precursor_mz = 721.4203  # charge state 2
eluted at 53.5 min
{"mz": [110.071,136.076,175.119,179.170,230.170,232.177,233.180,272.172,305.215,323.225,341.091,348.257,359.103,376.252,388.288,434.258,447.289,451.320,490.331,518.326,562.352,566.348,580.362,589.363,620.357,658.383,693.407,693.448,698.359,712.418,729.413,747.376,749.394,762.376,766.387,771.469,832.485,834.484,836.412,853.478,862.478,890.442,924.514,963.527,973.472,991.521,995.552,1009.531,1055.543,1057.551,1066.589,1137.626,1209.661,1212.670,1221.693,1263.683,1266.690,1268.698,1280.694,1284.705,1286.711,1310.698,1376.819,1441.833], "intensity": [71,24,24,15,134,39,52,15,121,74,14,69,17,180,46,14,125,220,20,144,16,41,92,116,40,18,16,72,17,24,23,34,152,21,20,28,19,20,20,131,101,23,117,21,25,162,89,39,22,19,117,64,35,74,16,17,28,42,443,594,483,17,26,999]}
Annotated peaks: 451.320 (y1) | 580.362 (y2) | 693.448 (y3) | 853.478 (y4) | 924.514 (y5) | 995.552 (y6) | 1066.589 (y7) | 376.252 (b1) | 447.289 (b2) | 518.326 (b3) | 589.363 (b4) | 749.394 (b5) | 862.478 (b6) | 991.521 (b7) | 562.352 (y2-H2O) | 348.257 (a1) | 490.331 (a3) | 834.484 (a6) | 963.527 (a7) | 712.418 (p-H2O++) | 1441.833 (p) | 305.215 (cleaved tag)
Peptide call: (tmtpro)-AAAAC(cam)LEK(tmtpro) (confidence 0.99)
Modified residues: a TMTpro tag on the N-terminus, carbamidomethylation on C5 and a TMTpro tag on K8; Molecular formula: C50[13C]14H110N12[15N]4O18S; Monoisotopic mass: 1440.8256 Da; Mass error: +0.3 ppm; Matched intensity: 53%; Cleavages seen: 7 of 7; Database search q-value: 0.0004; Order not fixed by the main ion series: none

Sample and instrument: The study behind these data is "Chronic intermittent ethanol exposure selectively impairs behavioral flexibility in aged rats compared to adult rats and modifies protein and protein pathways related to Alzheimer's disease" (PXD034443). The sample was prepared from Rattus norvegicus. Sample details: material: hippocampus; time: young adult (8 weeks old at start); tmt mix: ethanol gavage and water gavage rats; fraction: 4. Proteins were digested with trypsin. The spectra were recorded on Q Exactive HF.